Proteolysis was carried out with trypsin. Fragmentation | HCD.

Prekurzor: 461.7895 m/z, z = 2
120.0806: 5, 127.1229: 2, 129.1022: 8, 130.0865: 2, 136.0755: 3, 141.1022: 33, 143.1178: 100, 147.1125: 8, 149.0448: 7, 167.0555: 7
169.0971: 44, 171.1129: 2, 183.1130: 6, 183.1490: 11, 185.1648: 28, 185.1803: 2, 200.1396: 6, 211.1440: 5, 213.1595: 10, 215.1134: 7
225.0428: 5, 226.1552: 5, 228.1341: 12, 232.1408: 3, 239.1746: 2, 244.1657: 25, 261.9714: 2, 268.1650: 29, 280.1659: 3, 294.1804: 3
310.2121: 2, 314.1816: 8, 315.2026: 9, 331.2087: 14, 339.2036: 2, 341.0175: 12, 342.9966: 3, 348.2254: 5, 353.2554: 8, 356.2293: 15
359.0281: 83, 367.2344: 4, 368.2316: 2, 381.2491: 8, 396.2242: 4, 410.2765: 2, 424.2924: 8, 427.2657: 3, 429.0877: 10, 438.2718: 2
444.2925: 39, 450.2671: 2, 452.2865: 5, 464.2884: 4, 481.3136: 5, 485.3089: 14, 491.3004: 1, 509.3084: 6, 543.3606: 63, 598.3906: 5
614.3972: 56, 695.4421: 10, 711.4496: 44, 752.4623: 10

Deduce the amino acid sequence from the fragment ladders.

The 2+ precursor at m/z 461.7895 corresponds to a neutral mass of 921.564 Da.

Reading from the C-terminal end, the y series starts at water plus a proton (19.018):
y1 147.1125: +128.0947 = K
y2 244.1657: +97.0532 = P
y3 315.2026: +71.0369 = A
y5 485.3089: +170.1063 = possibly A + V, or G + L/I (order not shown)
y6 598.3906: +113.0817 = L/I
y7 695.4421: +97.0515 = P
y8 752.4623: +57.0202 = G
Remainder from the last y ion to MH+: 170.11 = L/I with the terminal +57.02

Beginning at a proton (1.007), read the b ions from the N-terminus:
b1 171.1129: +170.1056 = L/I with the terminal +57.02
b2 228.1341: +57.0212 = G
b4 438.2718: +210.1377 = possibly L/I + P (order not shown)

Putting the steps together: [+57.0215]-LGPL(170.1063 Da)APK. This is not a full sequence. L = Leu or Ile.

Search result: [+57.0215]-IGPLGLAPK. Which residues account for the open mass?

GL weighs 170.106, for the gap of 170.1063.
Total: 921.565 Da calculated, 921.564 Da from the precursor.

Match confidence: fairly confident
Fragment annotation:
147.1125 y1
244.1657 y2
315.2026 y3
485.3089 y5
598.3906 y6
695.4421 y7
348.2254 y7++
752.4623 y8
171.1129 b1
228.1341 b2
438.2718 b4
129.1022 y1-H2O
130.0865 y1-NH3
226.1552 y2-H2O
410.2765 y4-H2O
143.1178 a1
200.1396 a2
268.1650 internal-GPL
339.2036 internal-GLAP
381.2491 internal-PLGL
452.2865 internal-PLGLA